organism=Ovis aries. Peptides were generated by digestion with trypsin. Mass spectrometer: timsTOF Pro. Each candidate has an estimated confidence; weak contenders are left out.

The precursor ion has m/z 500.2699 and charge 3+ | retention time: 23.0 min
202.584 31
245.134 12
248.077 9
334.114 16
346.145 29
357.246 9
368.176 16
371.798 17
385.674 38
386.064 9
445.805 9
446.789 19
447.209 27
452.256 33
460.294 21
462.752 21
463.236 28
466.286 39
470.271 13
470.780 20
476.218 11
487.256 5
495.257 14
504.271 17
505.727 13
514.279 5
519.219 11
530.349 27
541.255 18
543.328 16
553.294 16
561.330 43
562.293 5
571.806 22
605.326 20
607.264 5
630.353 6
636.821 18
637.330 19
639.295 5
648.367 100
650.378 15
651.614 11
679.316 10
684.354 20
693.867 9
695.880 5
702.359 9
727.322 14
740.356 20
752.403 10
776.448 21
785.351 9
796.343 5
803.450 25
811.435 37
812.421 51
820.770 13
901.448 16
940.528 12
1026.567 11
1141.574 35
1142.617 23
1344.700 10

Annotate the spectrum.
460.294 is y_4, 470.271 is y_8²⁺, 543.328 is y_5-H2O, 561.330 is y_5, 562.293 is y_10-H2O²⁺, 630.353 is y_6-H2O, 636.821 is y_11²⁺, 648.367 is y_6, 684.354 is y_12-H2O²⁺, 811.435 is y_7, 1026.567 is y_9, 1141.574 is y_10

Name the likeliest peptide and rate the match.
#1 LLMDSKYSTLTAR: very strong, 99%

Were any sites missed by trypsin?
After K6; 1 in total.